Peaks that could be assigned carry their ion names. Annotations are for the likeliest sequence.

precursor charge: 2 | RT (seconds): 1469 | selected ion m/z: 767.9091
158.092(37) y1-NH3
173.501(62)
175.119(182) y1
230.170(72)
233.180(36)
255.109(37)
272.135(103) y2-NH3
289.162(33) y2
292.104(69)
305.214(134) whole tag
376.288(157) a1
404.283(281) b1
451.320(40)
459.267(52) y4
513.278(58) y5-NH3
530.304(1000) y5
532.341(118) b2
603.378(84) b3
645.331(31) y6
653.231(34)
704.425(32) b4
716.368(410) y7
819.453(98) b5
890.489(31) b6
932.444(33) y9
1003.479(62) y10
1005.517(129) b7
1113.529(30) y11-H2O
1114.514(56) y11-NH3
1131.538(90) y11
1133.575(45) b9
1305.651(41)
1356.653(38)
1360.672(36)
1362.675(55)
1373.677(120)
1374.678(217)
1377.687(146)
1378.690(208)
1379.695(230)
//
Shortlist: {"[+304.2071]-VQATDADAGLNR": 0.99}
Modifications: a TMTpro tag on the N-terminus
Chemical formula: C57[13C]7H108N18[15N]2O23
Intensity explained: 70%
Backbone bonds with an ion: 11 of 11
Protein match: FAT atypical cadherin 1 (Fat1, A0A8I6AQL3)
Position in protein: 3171-3182
Observed mass: 1533.804 Da

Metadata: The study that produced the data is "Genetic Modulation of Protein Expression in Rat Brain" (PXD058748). Source organism: Rattus norvegicus. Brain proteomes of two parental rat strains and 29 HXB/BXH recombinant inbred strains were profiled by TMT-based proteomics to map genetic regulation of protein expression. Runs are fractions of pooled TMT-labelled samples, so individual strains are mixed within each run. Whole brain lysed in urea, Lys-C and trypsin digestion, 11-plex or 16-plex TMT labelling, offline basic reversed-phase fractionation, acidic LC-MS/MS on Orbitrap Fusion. The sample: material: whole brain. Proteolysis: trypsin. Measured on Orbitrap Fusion (HCD).